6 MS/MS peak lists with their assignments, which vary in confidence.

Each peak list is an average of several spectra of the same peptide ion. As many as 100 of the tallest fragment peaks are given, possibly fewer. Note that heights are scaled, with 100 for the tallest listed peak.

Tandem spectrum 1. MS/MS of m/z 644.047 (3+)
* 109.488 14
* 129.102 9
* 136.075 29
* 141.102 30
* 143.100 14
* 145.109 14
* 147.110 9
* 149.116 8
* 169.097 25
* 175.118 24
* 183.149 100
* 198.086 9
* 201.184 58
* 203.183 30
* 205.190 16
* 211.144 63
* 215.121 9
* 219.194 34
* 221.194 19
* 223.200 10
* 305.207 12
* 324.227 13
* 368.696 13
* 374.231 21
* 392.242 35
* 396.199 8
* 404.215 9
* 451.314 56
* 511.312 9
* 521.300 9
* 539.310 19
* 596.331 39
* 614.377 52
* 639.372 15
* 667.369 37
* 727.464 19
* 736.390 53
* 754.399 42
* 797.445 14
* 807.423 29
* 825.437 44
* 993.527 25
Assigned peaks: 451.314 y1; 614.377 y2; 727.464 y3; 392.242 b1; 539.310 b2; 596.331 b3; 667.369 b4; 754.399 b5; 825.437 b6; 993.527 b8; 521.300 b2-H2O; 736.390 b5-H2O; 807.423 b6-H2O; 511.312 a2; 639.372 a4; 797.445 a6; 141.102 internal AP-CO; 169.097 internal AP; 183.149 internal PL-CO; 211.144 internal PL; 324.227 internal PLL; 136.075 Y immonium; 305.207 intact tag
Candidate: [iTRAQ8plex]-SFGASAPAPLLYK[iTRAQ8plex], probability 99%
Modifications: an iTRAQ 8-plex tag on the N-terminus and an iTRAQ 8-plex tag on K13; Calculated monoisotopic mass: 1929.1185 Da; Backbone bonds with an ion: 10 of 12

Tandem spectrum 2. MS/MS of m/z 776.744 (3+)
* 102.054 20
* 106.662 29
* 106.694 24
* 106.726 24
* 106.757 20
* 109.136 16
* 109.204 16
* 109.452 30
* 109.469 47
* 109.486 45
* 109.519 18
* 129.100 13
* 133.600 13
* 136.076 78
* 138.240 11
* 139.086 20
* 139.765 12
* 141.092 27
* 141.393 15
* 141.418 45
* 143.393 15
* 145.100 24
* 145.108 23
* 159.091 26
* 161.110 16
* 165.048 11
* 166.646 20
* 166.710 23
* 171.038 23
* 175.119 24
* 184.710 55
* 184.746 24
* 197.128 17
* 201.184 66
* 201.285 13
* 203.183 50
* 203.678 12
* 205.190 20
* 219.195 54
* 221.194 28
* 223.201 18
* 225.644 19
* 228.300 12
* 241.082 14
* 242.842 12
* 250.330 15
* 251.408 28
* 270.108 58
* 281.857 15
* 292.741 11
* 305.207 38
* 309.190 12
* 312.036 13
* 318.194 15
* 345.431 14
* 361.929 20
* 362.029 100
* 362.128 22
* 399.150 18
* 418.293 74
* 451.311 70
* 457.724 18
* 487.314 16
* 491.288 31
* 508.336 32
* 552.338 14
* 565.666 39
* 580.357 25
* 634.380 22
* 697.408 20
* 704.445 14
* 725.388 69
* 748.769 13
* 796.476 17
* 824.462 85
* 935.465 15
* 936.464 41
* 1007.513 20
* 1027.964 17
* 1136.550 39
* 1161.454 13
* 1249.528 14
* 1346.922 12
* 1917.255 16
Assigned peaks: 451.311 y1; 580.357 y2; 491.288 b1; 936.464 b6; 1007.513 b7; 1136.550 b8; 102.054 E immonium; 159.091 W immonium; 305.207 intact tag
Candidate: [iTRAQ8plex]-WATASDAEIEQELEK[iTRAQ8plex], probability 90%
Modifications: an iTRAQ 8-plex tag on the N-terminus and an iTRAQ 8-plex tag on K15; Calculated monoisotopic mass: 2327.2106 Da; Backbone bonds with an ion: 6 of 14

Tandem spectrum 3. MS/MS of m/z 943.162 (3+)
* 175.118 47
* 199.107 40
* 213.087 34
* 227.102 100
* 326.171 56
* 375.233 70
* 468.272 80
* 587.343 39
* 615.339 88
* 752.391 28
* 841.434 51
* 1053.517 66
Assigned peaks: 175.118 y1; 375.233 y3; 752.391 y6; 468.272 b1; 615.339 b2; 841.434 b4; 1053.517 b6; 587.343 a2; 199.107 internal PE-CO; 213.087 internal PD; 227.102 internal PE; 326.171 internal PDL
Candidate: [iTRAQ8plex]-YFPEPDLPEVILTQEYVDSIR, probability 90%
Modifications: an iTRAQ 8-plex tag on the N-terminus; Calculated monoisotopic mass: 2826.4634 Da; Backbone bonds with an ion: 7 of 20

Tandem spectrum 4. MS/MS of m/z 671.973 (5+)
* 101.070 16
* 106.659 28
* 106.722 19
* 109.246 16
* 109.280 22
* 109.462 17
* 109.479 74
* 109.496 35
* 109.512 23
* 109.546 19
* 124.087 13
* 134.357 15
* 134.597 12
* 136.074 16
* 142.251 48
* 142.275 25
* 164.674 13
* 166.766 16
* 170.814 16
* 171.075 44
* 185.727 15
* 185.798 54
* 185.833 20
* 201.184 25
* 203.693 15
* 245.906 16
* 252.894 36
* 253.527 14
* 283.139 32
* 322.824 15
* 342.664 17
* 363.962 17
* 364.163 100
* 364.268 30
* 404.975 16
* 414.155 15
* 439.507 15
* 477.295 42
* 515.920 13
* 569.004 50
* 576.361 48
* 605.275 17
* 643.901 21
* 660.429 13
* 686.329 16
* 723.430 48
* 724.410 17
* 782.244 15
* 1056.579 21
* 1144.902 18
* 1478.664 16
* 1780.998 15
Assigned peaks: 686.329 y5; 477.295 b2; 576.361 b3; 723.430 b4; 101.070 Q immonium
Candidate: [iTRAQ8plex]-TAVFVLSTLQQIEPSPGQVSALVLC[Carbamidomethyl]HTR, probability 60%; else another sequence or form, probability 40%

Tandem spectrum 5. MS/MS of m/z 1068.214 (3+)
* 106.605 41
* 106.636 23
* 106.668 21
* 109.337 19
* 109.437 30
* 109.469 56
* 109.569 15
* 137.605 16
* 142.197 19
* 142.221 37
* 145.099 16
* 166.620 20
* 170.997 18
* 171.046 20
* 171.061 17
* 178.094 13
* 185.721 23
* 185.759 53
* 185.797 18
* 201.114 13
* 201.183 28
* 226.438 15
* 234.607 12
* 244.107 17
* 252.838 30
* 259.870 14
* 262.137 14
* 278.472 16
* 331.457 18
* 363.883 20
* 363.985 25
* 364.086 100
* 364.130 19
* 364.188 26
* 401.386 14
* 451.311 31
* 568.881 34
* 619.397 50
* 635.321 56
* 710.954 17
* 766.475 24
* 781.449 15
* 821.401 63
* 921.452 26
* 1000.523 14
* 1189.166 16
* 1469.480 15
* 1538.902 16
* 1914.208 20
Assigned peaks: 451.311 y1; 619.397 y3; 766.475 y4; 635.321 b3; 821.401 b4
Candidate: [iTRAQ8plex]-SENWVSNTGESDVNAVTWGVFPAK[iTRAQ8plex], probability 60%; else another sequence or form, probability 40%

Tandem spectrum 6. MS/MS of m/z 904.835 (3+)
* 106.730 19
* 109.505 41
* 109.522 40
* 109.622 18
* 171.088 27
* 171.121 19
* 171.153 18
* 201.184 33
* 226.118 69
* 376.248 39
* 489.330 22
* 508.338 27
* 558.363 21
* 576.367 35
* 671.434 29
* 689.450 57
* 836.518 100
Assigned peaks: 508.338 y2; 376.248 b1; 489.330 b2; 576.367 b3; 689.450 b4; 836.518 b5; 558.363 b3-H2O; 671.434 b4-H2O; 226.118 internal PQ
Candidate: [iTRAQ8plex]-AISLFPQVVSLSDAIEDDGK[iTRAQ8plex], probability 90%
Modifications: an iTRAQ 8-plex tag on the N-terminus and an iTRAQ 8-plex tag on K20; Calculated monoisotopic mass: 2711.4843 Da; Backbone bonds with an ion: 6 of 19

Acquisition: Material from Arabidopsis thaliana was analysed. The method of fragmentation was HCD.